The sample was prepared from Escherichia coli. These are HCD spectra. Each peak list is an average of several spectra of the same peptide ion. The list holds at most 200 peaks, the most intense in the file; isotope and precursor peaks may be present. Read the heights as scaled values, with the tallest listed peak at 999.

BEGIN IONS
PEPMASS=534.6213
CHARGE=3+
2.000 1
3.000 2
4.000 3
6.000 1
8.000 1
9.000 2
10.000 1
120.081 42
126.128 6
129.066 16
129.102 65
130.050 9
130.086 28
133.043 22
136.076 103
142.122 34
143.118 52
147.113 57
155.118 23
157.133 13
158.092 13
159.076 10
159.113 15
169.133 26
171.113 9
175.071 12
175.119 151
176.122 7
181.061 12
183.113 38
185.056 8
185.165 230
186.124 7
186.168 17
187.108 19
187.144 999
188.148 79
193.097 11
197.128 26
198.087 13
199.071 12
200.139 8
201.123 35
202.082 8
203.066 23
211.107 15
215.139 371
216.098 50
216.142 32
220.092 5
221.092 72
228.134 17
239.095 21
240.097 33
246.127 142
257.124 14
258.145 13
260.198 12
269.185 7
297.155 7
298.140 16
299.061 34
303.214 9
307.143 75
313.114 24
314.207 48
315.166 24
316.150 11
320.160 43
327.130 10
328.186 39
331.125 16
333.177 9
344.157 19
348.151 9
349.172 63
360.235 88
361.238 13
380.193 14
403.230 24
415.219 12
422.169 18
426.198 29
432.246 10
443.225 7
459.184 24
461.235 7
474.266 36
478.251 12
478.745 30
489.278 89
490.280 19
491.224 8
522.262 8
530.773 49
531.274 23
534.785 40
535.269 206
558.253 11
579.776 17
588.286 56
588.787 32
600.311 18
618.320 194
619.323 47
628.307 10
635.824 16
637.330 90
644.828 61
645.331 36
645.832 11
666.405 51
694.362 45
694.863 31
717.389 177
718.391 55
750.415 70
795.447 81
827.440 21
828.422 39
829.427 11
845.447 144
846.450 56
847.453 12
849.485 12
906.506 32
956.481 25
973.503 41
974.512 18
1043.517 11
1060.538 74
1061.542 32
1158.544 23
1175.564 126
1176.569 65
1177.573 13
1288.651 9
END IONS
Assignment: TLVLDSQQVEEGKR
Conf.: almost certain, 99%
Could also be: none found
Modifications: none
Share of listed intensity explained: 64%
Backbone bonds with an ion: 12 of 13
Order taken from the database: T1-L2
Fragment ions:
y1-NH3 158.092
DS-CO internal 175.071
y1 175.119
y1 isotope 176.122
DS-H2O internal 185.056
GK internal 186.124
a2 187.144
a2 isotope 188.148
b2-H2O 197.128
SQ-H2O internal 198.087
QV-CO internal 200.139
DS internal 203.066
b2 215.139
SQ internal 216.098
b2 isotope 216.142
QV internal 228.134
QQ internal 257.124
EGK-H2O internal 297.155
LDS-H2O internal 298.140
y2 303.214
DSQ-H2O internal 313.114
b3 314.207
EGK internal 315.166
LDS internal 316.150
VLD internal 328.186
DSQ internal 331.125
SQQ internal 344.157
y3 360.235
y3 isotope 361.238
VLDS internal 415.219
SQQV internal 443.225
DSQQ internal 459.184
y8-H2O^2 478.251
y8-NH3^2 478.745
y4 489.278
y4 isotope 490.280
y9-NH3^2 522.262
y9^2 530.773
y9^2 isotope 531.274
y10-NH3^2 579.776
y10^2 588.286
y10^2 isotope 588.787
y5-H2O 600.311
y5 618.320
y5 isotope 619.323
y11-H2O^2 635.824
y11^2 644.828
y11^2 isotope 645.331
y11^2 2nd isotope 645.832
y12^2 694.362
y12^2 isotope 694.863
y6 717.389
y6 isotope 718.391
y7-H2O 827.440
y7-NH3 828.422
y7-NH3 isotope 829.427
y7 845.447
y7 isotope 846.450
y7 2nd isotope 847.453
y8-NH3 956.481
y8 973.503
y8 isotope 974.512
y9-NH3 1043.517
y9 1060.538
y9 isotope 1061.542
y10-NH3 1158.544
y10 1175.564
y10 isotope 1176.569
y10 2nd isotope 1177.573
y11 1288.651